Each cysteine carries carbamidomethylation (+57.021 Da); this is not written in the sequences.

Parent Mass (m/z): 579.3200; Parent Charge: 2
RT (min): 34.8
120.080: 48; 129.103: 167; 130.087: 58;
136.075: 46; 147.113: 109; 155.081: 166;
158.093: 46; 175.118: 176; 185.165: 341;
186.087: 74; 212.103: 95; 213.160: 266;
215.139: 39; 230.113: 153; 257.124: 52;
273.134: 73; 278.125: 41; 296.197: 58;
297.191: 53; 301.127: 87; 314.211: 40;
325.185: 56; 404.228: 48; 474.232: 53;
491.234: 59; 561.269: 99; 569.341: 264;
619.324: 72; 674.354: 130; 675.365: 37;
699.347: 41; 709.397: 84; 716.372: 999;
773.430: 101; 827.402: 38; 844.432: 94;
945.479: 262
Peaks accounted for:
mz,ion
175.118,y1
404.228,y4
619.324,y6
716.372,y7
844.432,y8
945.479,y9
213.160,b2
314.211,b3
158.093,y1-NH3
699.347,y7-NH3
827.402,y8-NH3
296.197,b3-H2O
185.165,a2
212.103,internal-TQ-H2O
215.139,internal-LT
230.113,internal-TQ
Match: VLTQPSQSAAR
Est. probability: 90%
Chemical formula: C48H84N16O17; Monoisotopic mass: 1156.6200 Da; Error: +4.7 ppm; Intensity explained: 60%; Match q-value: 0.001; Neutral mass: 1156.625 Da; Order taken from the database: V1-L2, S6-Q7, S8-A10

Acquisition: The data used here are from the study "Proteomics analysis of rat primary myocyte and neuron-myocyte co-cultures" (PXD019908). The sample derives from Rattus norvegicus. Experimental condition: material: neonatal cardiomyocyte and sympathetic neuron co-culture cells; treatment: co-culture with sympathetic stellate neurons. The proteins underwent trypsin digestion. Data were collected on Q Exactive.